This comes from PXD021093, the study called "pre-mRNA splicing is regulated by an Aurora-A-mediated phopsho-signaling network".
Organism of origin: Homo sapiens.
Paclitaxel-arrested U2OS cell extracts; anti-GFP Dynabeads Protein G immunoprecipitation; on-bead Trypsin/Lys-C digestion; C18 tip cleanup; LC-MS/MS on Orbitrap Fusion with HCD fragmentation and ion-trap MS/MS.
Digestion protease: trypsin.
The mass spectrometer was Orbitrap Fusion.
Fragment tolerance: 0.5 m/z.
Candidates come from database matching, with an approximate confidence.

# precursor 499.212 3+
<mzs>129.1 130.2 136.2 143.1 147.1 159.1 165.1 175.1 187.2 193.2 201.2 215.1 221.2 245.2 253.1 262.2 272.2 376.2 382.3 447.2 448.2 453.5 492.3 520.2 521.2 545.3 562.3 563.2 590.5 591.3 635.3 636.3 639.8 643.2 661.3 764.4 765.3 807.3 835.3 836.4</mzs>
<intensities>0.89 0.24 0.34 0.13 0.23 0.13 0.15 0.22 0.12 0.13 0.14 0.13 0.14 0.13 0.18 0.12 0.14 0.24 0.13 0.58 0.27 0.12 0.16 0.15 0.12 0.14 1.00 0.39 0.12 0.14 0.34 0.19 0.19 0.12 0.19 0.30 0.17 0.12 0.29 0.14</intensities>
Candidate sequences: {"EEM(ox)DDQDKDK(fo)AK": "less likely", "EEM(ox)DDQDK(fo)DKAK": "less likely"}
The site of the modification is ambiguous.
Observed mass: 1494.614 Da
Marked peaks (top candidate):
129.1	y(1)-H2O
147.1	y(1)
201.2	y(2)-NH3
245.2	y(6)^3 or y(4)^2
639.8	b(10)^2
764.4	b(6)
765.3	b(6)+i